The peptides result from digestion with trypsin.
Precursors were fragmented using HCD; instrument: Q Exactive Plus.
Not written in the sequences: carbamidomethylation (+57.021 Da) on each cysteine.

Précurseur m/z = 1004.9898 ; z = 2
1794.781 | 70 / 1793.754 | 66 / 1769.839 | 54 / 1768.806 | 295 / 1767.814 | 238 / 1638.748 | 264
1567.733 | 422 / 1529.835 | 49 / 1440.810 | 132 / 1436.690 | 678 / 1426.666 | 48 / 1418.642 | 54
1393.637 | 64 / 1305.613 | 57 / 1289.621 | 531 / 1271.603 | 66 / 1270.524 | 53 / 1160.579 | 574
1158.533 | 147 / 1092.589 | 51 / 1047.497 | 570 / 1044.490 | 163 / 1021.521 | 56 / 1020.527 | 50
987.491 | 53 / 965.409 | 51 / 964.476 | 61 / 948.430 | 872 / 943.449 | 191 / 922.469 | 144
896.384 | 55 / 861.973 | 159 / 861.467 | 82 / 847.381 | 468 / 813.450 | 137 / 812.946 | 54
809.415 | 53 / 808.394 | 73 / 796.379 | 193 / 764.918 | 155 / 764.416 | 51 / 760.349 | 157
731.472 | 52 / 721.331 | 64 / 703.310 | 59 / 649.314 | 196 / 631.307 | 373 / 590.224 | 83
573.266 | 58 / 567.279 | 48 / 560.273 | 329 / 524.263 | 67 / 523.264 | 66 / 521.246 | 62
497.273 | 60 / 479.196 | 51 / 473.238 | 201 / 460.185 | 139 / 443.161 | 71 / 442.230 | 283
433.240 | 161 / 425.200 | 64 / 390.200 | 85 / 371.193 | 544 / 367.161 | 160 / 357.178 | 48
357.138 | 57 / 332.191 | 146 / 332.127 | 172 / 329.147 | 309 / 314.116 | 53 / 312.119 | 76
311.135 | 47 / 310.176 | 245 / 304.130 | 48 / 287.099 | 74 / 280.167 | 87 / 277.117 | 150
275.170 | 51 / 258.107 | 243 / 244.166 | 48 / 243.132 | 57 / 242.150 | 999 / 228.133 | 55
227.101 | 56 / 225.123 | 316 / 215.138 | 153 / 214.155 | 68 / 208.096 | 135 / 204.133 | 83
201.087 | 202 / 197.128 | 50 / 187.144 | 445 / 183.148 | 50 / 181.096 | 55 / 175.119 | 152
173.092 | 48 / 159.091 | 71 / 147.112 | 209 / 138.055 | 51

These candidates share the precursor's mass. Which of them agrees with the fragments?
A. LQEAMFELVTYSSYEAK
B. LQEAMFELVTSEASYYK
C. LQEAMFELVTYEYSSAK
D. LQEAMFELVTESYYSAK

The answer is B, LQEAMFELVTSEASYYK.

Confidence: 90%
Peak assignments: 147.112 y1 +K; 310.176 y2 +Y; 473.238 y3 +Y; 560.273 y4 +S; 631.307 y5 +A; 760.349 y6 +E; 847.381 y7 +S; 948.430 y8 +T; 1047.497 y9 +V; 1160.579 y10 +L; 1289.621 y11 +E; 1436.690 y12 +F; 1567.733 y13 +M; 1767.814 y15 +EA; 242.150 b2 +LQ; 371.193 b3 +E; 442.230 b4 +A; 573.266 b5 +M; 1271.603 y11-H2O; 225.123 b2-NH3; 425.200 b4-NH3; 703.310 b6-NH3; 214.155 a2; 173.092 internal EA-CO; 201.087 internal EA; 215.138 internal EL-CO; 243.132 internal EL; 258.107 internal QE; 277.117 internal FE; 311.135 internal QEA-H2O; 314.116 internal EAM-H2O; 329.147 internal QEA; 332.127 internal EAM; 390.200 internal FEL; 460.185 internal QEAM; 479.196 internal EAMF; 1768.806 y15 M+1